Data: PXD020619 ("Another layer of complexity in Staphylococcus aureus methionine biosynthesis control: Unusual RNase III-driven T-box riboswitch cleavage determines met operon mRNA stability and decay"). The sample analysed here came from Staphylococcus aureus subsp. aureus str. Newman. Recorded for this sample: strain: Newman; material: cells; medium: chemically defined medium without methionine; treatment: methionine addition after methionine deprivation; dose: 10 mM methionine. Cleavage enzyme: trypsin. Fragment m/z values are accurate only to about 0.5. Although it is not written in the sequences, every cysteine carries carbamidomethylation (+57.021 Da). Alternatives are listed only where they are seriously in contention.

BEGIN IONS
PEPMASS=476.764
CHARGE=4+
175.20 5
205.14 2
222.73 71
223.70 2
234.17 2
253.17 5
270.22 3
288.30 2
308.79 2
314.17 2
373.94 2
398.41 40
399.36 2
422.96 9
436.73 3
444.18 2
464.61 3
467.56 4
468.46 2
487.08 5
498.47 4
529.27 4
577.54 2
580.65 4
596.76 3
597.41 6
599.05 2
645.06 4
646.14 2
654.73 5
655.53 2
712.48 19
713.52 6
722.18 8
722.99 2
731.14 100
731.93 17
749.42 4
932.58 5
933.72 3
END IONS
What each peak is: 175.20: y1 | 222.73: y3^2 | 308.79: y5^2 | 422.96: y7^2 | 487.08: y8^2 | 398.41: y10^3 | 270.22: b2 | 498.47: b4 | 597.41: b5 | 712.48: b6 | 932.58: b8 | 580.65: b10^2 | 645.06: b11^2 | 731.14: b13^2 | 253.17: b2-NH3 | 722.18: b13-H2O^2 | 713.52: b6 iso1 | 933.72: b8 iso1
Call: IREVVDGYKVEGDLRR (99%)
PTMs: none
Intensity explained: 81%
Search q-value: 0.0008
Observed mass: 1903.027 Da